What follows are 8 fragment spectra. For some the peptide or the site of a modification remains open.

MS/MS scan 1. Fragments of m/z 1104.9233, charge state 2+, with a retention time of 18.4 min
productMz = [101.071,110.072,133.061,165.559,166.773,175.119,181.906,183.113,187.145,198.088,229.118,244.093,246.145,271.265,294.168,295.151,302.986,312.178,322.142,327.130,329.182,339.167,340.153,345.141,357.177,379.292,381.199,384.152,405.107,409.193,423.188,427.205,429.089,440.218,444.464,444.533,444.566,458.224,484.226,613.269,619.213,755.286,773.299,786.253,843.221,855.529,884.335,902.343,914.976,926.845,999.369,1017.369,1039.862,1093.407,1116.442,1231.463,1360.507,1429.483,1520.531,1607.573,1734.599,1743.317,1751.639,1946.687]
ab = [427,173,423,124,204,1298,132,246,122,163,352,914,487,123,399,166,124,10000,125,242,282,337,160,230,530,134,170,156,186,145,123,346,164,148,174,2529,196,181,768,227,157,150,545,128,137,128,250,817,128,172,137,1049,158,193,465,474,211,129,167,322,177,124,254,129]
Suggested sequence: LDQTGSSC[+57.0215]EDVDEC[+57.0215]EGN[+0.9840]HR
Confidence: almost certain, 99%
Formula: C83H129N27O40S2 | Monoisotopic mass: 2207.8332 Da | Precursor error: -0.5 ppm | Protein: Fibrillin-1 (FBN1, P35555)
Fragment matches: {"101.071": "imm Q", "110.072": "imm H", "175.119": "y1", "229.118": "b2", "244.093": "int DQ", "294.168": "y2-H2O", "295.151": "y2-NH3", "312.178": "y2", "327.130": "int DQT-H2O", "329.182": "a3", "339.167": "b3-H2O", "340.153": "b3-NH3", "345.141": "int DQT", "357.177": "b3", "405.107": "int C[+57.0215]ED", "409.193": "y3-H2O", "427.205": "y3", "440.218": "b4-H2O", "458.224": "b4", "484.226": "y4", "613.269": "y5", "755.286": "y6-H2O", "773.299": "y6", "884.335": "y7-H2O", "902.343": "y7", "926.845": "y16++", "1017.369": "y8", "1039.862": "y18-NH3++", "1093.407": "b10", "1116.442": "y9", "1231.463": "y10", "1360.507": "y11", "1520.531": "y12", "1607.573": "y13", "1734.599": "y15-NH3"}

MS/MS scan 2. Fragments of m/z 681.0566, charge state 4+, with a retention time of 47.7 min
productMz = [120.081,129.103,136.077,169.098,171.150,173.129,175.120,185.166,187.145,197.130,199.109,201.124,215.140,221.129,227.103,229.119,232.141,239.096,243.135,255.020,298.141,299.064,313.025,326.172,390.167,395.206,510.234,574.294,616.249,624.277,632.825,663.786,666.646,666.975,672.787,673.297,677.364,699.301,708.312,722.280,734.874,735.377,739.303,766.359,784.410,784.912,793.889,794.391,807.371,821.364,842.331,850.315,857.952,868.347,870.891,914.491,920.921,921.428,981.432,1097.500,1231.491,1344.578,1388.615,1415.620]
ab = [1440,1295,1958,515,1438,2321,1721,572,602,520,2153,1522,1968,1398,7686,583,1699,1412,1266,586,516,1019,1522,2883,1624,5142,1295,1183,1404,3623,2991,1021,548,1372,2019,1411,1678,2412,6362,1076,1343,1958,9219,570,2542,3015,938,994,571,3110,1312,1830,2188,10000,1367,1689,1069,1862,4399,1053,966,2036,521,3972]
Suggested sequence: M[+15.9949]KTFC[+57.0215]GTPEYLAPEVLEDNDYGR
Confidence: highly likely, 90%
Formula: C118H177N29O41S2 | Monoisotopic mass: 2720.2098 Da | Precursor error: -4.6 ppm
Fragment matches: {"120.081": "imm F", "136.077": "imm Y", "169.098": "int AP", "175.120": "y1", "199.109": "int TP", "201.124": "int EV-CO", "215.140": "int LE-CO", "227.103": "int PE", "229.119": "int EV", "232.141": "y2", "243.135": "int LE", "298.141": "int APE", "326.172": "int PEV", "390.167": "int PEY", "395.206": "y3", "510.234": "y4", "616.249": "b10++", "624.277": "y5", "663.786": "b11-H2O++", "699.301": "b12-H2O++", "708.312": "b12++", "722.280": "y6-NH3", "739.303": "y6", "821.364": "b14++", "868.347": "y7", "870.891": "b15++", "981.432": "y8", "1097.500": "b19-H2O++", "1231.491": "b10", "1344.578": "b11", "1415.620": "b12"}

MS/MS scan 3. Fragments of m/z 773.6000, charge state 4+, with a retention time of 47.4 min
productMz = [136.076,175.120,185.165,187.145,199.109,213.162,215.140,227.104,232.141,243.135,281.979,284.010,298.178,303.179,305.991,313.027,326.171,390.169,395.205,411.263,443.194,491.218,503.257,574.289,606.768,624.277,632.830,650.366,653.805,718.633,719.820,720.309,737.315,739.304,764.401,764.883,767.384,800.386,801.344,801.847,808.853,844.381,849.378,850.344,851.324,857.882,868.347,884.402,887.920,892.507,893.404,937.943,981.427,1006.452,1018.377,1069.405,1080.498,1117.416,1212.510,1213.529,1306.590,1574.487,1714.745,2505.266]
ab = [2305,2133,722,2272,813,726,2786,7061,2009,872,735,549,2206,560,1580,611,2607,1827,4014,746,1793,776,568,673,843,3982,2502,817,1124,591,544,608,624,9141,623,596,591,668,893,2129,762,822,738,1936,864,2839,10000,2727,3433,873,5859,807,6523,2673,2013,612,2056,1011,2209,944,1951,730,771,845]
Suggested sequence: [+42.0106]-DGATMKTFC[+57.0215]GTPEYLAPEVLEDNDYGR
Confidence: highly likely, 90%
Formula: C133H199N33O48S2 | Monoisotopic mass: 3090.3587 Da | Precursor error: +4.0 ppm
Fragment matches: {"136.076": "imm Y", "175.120": "y1", "185.165": "int VL-CO", "199.109": "int TP", "213.162": "int VL", "215.140": "int LE-CO", "227.104": "int PE", "232.141": "y2", "243.135": "int LE", "326.171": "int PEV", "390.169": "int PEY", "395.205": "y3", "491.218": "y8++", "574.289": "int PEYLA", "624.277": "y5", "653.805": "y11++", "739.304": "y6", "801.344": "b14++", "849.378": "b15-NH3++", "850.344": "y7-H2O", "851.324": "y7-NH3", "857.882": "b15++", "868.347": "y7", "884.402": "b16-H2O++", "893.404": "b16++", "981.427": "y8", "1006.452": "b18++", "1080.498": "y9", "1212.510": "b11", "1306.590": "y11", "1714.745": "b15"}

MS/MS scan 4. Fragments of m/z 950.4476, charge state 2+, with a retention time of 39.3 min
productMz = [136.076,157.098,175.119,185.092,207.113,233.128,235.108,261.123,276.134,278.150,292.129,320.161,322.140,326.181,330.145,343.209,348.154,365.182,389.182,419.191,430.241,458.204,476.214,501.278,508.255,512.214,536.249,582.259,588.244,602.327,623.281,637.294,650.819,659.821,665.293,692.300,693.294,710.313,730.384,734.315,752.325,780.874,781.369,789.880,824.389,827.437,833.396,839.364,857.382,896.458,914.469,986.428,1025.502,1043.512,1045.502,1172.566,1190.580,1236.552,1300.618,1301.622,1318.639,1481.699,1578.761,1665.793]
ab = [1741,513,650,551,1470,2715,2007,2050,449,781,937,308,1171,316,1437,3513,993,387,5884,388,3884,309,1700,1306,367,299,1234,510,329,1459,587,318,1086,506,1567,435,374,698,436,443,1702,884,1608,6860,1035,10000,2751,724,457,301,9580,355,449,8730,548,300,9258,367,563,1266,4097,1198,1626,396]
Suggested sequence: AYSPYQFESPQTASPAR
Confidence: almost certain, 99%
Formula: C85H122N22O28 | Monoisotopic mass: 1898.8799 Da | Precursor error: +0.4 ppm | Protein: Insulin-like peptide INSL6 (INSL6, Q9Y581)
Fragment matches: {"136.076": "imm Y", "157.098": "int SP-CO", "175.119": "y1", "185.092": "int SP", "207.113": "a2", "233.128": "int PY-CO", "235.108": "b2", "261.123": "int PY", "276.134": "int QF", "292.129": "int YQ", "322.140": "b3", "326.181": "y3-NH3", "330.145": "int YSP-H2O", "343.209": "y3", "348.154": "int YSP", "389.182": "int PYQ", "419.191": "b4", "430.241": "y4", "476.214": "int SPYQ", "501.278": "y5", "536.249": "int PYQF", "582.259": "b5", "602.327": "y6", "650.819": "y12-H2O++", "659.821": "y12++", "665.293": "int PYQFE", "692.300": "b6-H2O", "693.294": "b6-NH3", "710.313": "b6", "730.384": "y7", "752.325": "int PYQFES", "780.874": "y14-H2O++", "781.369": "y14-NH3++", "789.880": "y14++", "824.389": "y15-H2O++", "827.437": "y8", "833.396": "y15++", "839.364": "b7-H2O", "857.382": "b7", "896.458": "y9-H2O", "914.469": "y9", "986.428": "b8", "1025.502": "y10-H2O", "1043.512": "y10", "1172.566": "y11-H2O", "1190.580": "y11", "1300.618": "y12-H2O", "1301.622": "y12-NH3", "1318.639": "y12", "1481.699": "y13", "1578.761": "y14", "1665.793": "y15"}

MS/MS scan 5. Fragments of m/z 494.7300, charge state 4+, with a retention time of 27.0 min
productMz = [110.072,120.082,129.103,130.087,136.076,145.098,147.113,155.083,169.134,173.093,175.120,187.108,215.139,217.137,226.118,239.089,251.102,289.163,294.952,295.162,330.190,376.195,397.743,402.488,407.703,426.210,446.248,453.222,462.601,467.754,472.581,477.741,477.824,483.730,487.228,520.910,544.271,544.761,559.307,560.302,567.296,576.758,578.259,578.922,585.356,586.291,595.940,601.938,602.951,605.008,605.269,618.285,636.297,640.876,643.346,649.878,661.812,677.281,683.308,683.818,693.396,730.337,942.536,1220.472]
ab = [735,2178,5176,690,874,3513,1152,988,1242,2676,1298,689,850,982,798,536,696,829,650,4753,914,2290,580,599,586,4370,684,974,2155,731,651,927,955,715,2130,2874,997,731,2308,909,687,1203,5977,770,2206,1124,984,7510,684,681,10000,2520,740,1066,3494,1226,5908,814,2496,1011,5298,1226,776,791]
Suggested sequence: ATAGDTHLGGEDFDN[+0.9840]RLVS
Confidence: almost certain, 99%
Formula: C82H126N24O33 | Monoisotopic mass: 1974.8919 Da | Precursor error: -0.5 ppm | Protein: Heat shock 70 kDa protein 1-like (HSPA1L, P34931)
Fragment matches: {"110.072": "imm H", "120.082": "imm F", "145.098": "a2", "155.083": "b2-H2O", "173.093": "b2", "187.108": "y2-H2O", "226.118": "b3-H2O", "295.162": "y5++", "426.210": "y7++", "483.730": "y8++", "487.228": "y13+++", "520.910": "y14+++", "576.758": "y10++", "578.259": "y16+++", "601.938": "y17+++", "605.269": "y11++", "661.812": "y12++", "730.337": "y13++"}

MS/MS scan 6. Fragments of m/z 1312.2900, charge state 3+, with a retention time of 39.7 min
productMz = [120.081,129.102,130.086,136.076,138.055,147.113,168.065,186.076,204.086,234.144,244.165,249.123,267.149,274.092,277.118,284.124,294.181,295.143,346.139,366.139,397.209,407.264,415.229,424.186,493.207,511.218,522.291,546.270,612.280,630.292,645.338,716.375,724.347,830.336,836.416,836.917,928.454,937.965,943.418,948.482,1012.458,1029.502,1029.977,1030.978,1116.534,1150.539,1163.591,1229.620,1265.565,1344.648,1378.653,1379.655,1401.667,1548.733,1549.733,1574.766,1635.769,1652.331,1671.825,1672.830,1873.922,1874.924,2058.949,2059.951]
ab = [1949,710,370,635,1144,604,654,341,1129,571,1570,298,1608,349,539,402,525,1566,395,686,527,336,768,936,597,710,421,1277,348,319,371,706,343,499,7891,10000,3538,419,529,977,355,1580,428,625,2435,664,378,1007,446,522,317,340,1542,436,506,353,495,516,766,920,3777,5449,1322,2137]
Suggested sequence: SDIAVEWESNGQPENNYKTTPPVLDSDGSFFLYSK
Confidence: highly likely, 90%
Formula: C176H256N42O61 | Monoisotopic mass: 3933.8221 Da | Precursor error: +6.6 ppm
Fragment matches: {"120.081": "imm F", "129.102": "y1-H2O", "130.086": "y1-NH3", "136.076": "imm Y", "147.113": "y1", "234.144": "y2", "294.181": "int PPV", "397.209": "y3", "407.264": "int PPVL", "522.291": "int PPVLD", "836.416": "y15++", "836.917": "y15++ iso1", "928.454": "y17-H2O++", "948.482": "y8", "1150.539": "y10", "1265.565": "y11", "1378.653": "y12", "1379.655": "y12 iso1", "1574.766": "y14", "1671.825": "y15", "1672.830": "y15 iso1", "1873.922": "y17", "1874.924": "y17 iso1"}

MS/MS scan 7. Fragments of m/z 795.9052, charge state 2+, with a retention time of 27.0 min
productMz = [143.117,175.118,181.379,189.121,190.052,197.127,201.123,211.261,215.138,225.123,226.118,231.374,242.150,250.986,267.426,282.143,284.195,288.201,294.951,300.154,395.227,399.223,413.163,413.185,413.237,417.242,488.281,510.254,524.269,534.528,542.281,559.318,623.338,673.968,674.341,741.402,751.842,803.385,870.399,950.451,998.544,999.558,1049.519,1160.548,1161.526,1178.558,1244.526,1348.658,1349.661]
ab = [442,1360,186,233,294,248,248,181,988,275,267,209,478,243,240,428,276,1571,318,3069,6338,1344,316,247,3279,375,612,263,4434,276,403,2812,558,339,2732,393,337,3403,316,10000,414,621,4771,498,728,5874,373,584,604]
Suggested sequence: ELK[+42.0106]EVFEDAAEIR
Confidence: more likely than not, 75%
Alternative assignments: [+42.0106]-ELKEVFEDAAEIR [less likely, 20%]
Protein: Nucleolin (NCL, P19338)
Fragment matches (first sequence): {"143.117": "imm K(ac)", "175.118": "y1", "215.138": "a2", "225.123": "b2-H2O", "282.143": "int K[+42.0106]E-H2O", "284.195": "int LK[+42.0106]", "288.201": "y2", "300.154": "int K[+42.0106]E", "395.227": "b3-H2O", "399.223": "int K[+42.0106]EV", "413.237": "b3", "417.242": "y3", "488.281": "y4", "524.269": "b4-H2O", "542.281": "b4", "559.318": "y5", "623.338": "b5-H2O", "674.341": "y6", "803.385": "y7", "950.451": "y8", "1049.519": "y9", "1160.548": "y10-H2O", "1161.526": "y10-NH3", "1178.558": "y10", "1348.658": "y11", "1349.661": "y11 iso1"}

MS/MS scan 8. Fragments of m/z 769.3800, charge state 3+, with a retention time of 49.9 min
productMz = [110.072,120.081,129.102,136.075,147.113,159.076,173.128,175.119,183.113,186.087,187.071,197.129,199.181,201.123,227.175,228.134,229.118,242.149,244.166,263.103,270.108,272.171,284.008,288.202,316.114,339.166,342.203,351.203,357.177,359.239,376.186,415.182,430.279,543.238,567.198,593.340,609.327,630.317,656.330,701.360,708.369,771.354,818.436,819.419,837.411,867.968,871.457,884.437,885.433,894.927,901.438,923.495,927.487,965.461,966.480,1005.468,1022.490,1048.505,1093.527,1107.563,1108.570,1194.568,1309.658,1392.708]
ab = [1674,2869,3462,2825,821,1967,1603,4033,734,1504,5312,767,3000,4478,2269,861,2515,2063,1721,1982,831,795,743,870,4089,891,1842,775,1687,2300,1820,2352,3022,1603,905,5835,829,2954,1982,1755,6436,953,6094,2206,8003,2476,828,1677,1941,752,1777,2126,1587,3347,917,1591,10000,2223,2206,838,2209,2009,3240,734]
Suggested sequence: GEEVQIDILDTAGQEDYAAIR
Confidence: almost certain, 99%
Formula: C98H156N26O38 | Monoisotopic mass: 2305.1074 Da | Precursor error: +4.7 ppm
Fragment matches: {"136.075": "imm Y", "159.076": "a2", "175.119": "y1", "186.087": "int GQ", "187.071": "b2", "199.181": "int IL-CO", "201.123": "int EV-CO", "227.175": "int IL", "228.134": "int VQ", "229.118": "int EV", "242.149": "int QI", "288.202": "y2", "316.114": "b3", "339.166": "int EVQ-H2O", "342.203": "int IDI", "357.177": "int EVQ", "359.239": "y3", "415.182": "b4", "430.279": "y4", "543.238": "b5", "593.340": "y5", "656.330": "b6", "708.369": "y6", "771.354": "b7", "837.411": "y7", "884.437": "b8", "965.461": "y8", "1005.468": "y9-NH3", "1022.490": "y9", "1093.527": "y10", "1194.568": "y11"}

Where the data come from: The sample analysed here came from Homo sapiens. Fragmentation method: HCD.